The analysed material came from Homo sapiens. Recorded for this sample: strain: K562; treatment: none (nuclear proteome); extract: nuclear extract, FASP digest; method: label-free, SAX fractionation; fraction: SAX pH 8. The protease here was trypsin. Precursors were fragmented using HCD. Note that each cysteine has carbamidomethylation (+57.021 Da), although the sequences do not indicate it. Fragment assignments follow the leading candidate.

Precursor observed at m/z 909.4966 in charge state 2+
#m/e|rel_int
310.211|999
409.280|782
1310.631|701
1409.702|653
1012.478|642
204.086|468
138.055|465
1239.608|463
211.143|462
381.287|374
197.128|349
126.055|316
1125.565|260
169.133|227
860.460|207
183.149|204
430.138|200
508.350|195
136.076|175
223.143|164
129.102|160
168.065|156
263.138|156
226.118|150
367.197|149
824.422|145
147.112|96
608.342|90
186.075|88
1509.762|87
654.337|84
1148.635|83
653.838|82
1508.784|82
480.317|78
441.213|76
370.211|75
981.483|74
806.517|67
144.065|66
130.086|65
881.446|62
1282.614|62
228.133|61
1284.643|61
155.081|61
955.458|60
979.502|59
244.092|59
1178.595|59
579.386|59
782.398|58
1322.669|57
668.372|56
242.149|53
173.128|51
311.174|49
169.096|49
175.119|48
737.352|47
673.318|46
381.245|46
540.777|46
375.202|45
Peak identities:
- y(1), 147.112
- y(3), 367.197
- y(5), 608.342
- y(7), 824.422
- y(8), 955.458
- y(9), 1012.478
- y(10), 1125.565
- y(11), 1239.608
- y(12), 1310.631
- y(13), 1409.702
- b(2), 197.128
- b(3), 310.211
- b(4), 409.280
- b(5), 508.350
- b(6), 579.386
- b(8), 806.517
- b(15), 1508.784
- y(1)-H2O, 129.102
- y(1)-NH3, 130.086
- a(2), 169.133
- a(4), 381.287
- internal-PL-CO, 183.149
- internal-PL, 211.143
- internal-NL, 228.133
- internal-QL, 242.149
- internal-PLVVA, 480.317
- Imm-Y, 136.076
Interpretation: VPLVVANLGMSEQLGYK - secure, 99%
PTMs: none
Theoretical neutral mass: 1816.9757 Da
Explained intensity: 66%
Backbone bonds with an ion: 13 of 16
Source protein: BRCA1-A complex subunit Abraxas 1 (ABRAXAS1, Q6UWZ7)
Position in protein: 164-180
Protein's organism: Homo sapiens
Order not fixed by the main ion series: V1-P2, S11-E12, Q13-L14